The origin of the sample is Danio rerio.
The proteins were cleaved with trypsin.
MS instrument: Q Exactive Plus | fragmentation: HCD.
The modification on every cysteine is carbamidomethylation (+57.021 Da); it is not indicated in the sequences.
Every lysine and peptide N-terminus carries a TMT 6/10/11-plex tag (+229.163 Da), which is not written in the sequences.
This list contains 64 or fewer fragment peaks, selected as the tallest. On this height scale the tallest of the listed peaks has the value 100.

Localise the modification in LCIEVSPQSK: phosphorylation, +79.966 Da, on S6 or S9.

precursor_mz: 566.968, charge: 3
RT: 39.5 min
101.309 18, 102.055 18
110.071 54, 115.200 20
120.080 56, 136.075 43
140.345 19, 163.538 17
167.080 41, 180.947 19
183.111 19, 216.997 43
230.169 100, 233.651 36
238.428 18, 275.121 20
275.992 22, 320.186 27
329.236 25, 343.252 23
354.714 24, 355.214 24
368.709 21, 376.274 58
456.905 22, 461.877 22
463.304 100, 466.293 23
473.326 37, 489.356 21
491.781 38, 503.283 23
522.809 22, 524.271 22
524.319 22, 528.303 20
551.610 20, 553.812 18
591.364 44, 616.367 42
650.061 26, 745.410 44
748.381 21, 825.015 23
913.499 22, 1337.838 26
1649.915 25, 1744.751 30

Compatible with y2+ at 463.304 and y3+ at 591.364: S6. Not compatible: S9. The site is S6: LCIEVS(ph)PQSK.

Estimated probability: 0.99
Peak assignments:
y1+ 376.274
y2+ 463.304
y3+ 591.364
b1+ 343.252
b2+ 503.283
b3+ 616.367
b4+ 745.410
b6-H3PO4+ 913.499
immonium E 102.055
intact tag 230.169